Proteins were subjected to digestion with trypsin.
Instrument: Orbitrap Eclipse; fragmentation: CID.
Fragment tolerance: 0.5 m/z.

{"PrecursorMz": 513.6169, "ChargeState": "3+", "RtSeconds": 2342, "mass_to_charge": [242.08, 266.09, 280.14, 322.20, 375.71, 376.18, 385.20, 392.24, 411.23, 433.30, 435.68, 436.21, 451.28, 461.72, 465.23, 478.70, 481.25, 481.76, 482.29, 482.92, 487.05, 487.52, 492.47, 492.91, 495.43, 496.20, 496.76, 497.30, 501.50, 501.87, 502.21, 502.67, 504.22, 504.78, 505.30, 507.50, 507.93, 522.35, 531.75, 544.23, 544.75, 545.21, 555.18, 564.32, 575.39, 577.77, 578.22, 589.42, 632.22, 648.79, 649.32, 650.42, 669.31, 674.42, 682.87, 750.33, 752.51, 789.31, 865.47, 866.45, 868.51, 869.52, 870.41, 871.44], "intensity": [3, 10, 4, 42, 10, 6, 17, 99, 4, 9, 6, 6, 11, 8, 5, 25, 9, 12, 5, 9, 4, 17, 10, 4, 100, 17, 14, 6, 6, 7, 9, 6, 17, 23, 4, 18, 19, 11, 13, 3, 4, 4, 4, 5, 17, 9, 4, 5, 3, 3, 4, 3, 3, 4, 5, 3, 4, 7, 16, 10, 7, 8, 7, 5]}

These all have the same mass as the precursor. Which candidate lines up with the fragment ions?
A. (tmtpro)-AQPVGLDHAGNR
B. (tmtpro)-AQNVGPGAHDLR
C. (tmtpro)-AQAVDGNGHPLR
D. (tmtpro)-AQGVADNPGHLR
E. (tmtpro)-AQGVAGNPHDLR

(tmtpro)-AQAVDGNGHPLR, listed as C. Compare the matched b and y ions: 5 for A, 6 for B, 14 for C, 5 for D and 3 for E.

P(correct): 99%
Ions assigned: 322.20 -> y9(3+) | 507.93 -> precursor-H2O(3+) | 385.20 -> y3 | 575.39 -> b3 | 865.47 -> y8 | 522.35 -> y4 | 866.45 -> y8+i | 375.71 -> y7(2+) | 577.77 -> b9(2+) | 433.30 -> y8(2+) | 481.25 -> b7(2+) | 682.87 -> b11(2+) | 674.42 -> b4 | 750.33 -> y7